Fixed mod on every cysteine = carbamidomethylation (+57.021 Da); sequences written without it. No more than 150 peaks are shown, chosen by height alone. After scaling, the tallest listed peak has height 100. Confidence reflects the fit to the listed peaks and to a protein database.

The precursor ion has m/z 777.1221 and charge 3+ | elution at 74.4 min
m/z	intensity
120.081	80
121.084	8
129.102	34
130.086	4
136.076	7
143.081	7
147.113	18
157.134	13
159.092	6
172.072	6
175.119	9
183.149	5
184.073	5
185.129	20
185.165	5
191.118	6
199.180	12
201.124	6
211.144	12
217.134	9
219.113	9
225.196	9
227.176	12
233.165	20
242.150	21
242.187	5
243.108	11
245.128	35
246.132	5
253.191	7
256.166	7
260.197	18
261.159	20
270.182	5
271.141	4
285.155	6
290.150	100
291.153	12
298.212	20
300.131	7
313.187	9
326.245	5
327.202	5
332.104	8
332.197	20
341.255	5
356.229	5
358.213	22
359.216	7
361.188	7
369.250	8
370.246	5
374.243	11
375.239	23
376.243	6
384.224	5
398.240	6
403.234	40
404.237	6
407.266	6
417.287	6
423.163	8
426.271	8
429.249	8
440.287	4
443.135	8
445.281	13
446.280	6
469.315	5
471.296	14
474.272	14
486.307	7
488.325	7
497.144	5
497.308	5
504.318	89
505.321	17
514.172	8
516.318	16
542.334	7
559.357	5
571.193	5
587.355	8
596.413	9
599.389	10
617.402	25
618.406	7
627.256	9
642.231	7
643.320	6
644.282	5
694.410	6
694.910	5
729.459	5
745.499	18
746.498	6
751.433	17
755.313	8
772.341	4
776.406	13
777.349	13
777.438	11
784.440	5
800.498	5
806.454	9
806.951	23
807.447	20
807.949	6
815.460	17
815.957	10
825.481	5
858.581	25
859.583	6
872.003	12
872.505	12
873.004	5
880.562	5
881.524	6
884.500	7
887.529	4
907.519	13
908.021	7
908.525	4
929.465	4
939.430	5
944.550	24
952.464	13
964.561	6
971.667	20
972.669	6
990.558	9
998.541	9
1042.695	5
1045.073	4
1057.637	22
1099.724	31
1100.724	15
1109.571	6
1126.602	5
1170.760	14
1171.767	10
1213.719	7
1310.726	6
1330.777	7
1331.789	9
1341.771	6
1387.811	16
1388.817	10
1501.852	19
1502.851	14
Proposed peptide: AAFLLALQNGCAGALLKLPFLK
Estimated confidence: very strong, 99%
Lower-ranked matches: nothing close
Molecular formula: C110H181N27O26S
Intensity explained: 72%
From protein: Cullin-7 (CUL7, Q14999)
Location: 1191-1212
Taxon: Homo sapiens
Peak identities: 147.113: y1, 260.197: y2, 407.266: y3, 504.318: y4, 617.402: y5, 745.499: y6, 858.581: y7, 971.667: y8, 1042.695: y9, 1099.724: y10, 1170.760: y11, 1387.811: y13, 694.410: y13 2+, 1501.852: y14, 751.433: y14 2+, 815.460: y15 2+, 872.003: y16 2+, 907.519: y17 2+, 143.081: b2, 290.150: b3, 403.234: b4, 516.318: b5, 587.355: b6, 129.102: y1-H2O, 130.086: y1-NH3, 242.187: y2-H2O, 486.307: y4-H2O, 806.951: y15-NH3 2+, 375.239: a4, 488.325: a5, 559.357: a6, 157.134: LA-CO internal, 172.072: NG internal, 183.149: LP-CO internal, 185.129: LA internal, 191.118: AF-CO internal, 199.180: LL-CO internal, 211.144: LP internal, 217.134: PF-CO internal, 219.113: AF internal, 227.176: LL internal, 233.165: FL-CO internal, 242.150: LQ internal, 243.108: QN internal, 245.128: PF internal, 261.159: FL internal, 298.212: LLA internal, 300.131: QNG internal, 313.187: ALQ internal, 332.104: NGC internal, 332.197: AFL internal, 358.213: LPF internal, 374.243: FLL internal, 426.271: LALQ internal, 445.281: AFLL internal, 471.296: LPFL internal, 120.081: imm F, 121.084: imm F isotope, 246.132: PF internal isotope, 291.153: b3 isotope, 359.216: LPF internal isotope, 376.243: a4 isotope, 404.237: b4 isotope, 505.321: y4 isotope, 618.406: y5 isotope, 694.910: y13 2+ isotope, 746.498: y6 isotope, 807.447: y15-NH3 2+ isotope, 807.949: y15-NH3 2+ 2nd isotope, 815.957: y15 2+ isotope, 859.583: y7 isotope, 872.505: y16 2+ isotope, 873.004: y16 2+ 2nd isotope, 908.021: y17 2+ isotope, 908.525: y17 2+ 2nd isotope, 972.669: y8 isotope, 1100.724: y10 isotope, 1171.767: y11 isotope, 1388.817: y13 isotope, 1502.851: y14 isotope

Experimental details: Sample: Homo sapiens. Cleaved with trypsin. The spectra were recorded with HCD fragmentation.